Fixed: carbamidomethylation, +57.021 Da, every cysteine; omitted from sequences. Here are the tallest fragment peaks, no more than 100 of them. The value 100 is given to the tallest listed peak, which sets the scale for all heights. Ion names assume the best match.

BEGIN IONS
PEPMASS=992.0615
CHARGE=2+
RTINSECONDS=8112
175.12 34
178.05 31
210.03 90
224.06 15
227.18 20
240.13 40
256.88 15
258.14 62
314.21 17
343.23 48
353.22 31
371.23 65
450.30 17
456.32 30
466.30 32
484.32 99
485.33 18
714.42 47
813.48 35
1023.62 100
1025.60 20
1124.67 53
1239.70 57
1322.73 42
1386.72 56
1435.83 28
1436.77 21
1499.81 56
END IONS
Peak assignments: 175.12 (y1); 714.42 (y6); 813.48 (y7); 1023.62 (y9); 1124.67 (y10); 1239.70 (y11); 1386.72 (y12); 258.14 (b3); 371.23 (b4); 484.32 (b5); 1499.81 (b14); 1322.73 (y12-CH4SO); 240.13 (b3-H2O); 353.22 (b4-H2O); 466.30 (b5-H2O); 343.23 (a4); 456.32 (a5); 227.18 (int(LL)); 314.21 (int(SLL))
Assignment: IGSLLLM(+15.99)DTPLVTEPLVR (confidence 0.99)
Modified residues: oxidation on M7
Mass error: -1.9 ppm
Explained intensity: 78%
Protein match: Uncharacterized protein (LtaPh_1706900, A0A640KEJ8)
Organism: Leishmania tarentolae
Neutral mass: 1982.108 Da
Order not fixed by the main ion series: I1-S3, P10-L11, T13-E14, P15-V17

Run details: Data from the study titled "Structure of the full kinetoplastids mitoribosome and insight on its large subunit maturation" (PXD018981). The study covers Leishmania tarentolae and Trypanosoma cruzi cruzi. The enzyme used for digestion was trypsin. These spectra were measured on Q Exactive.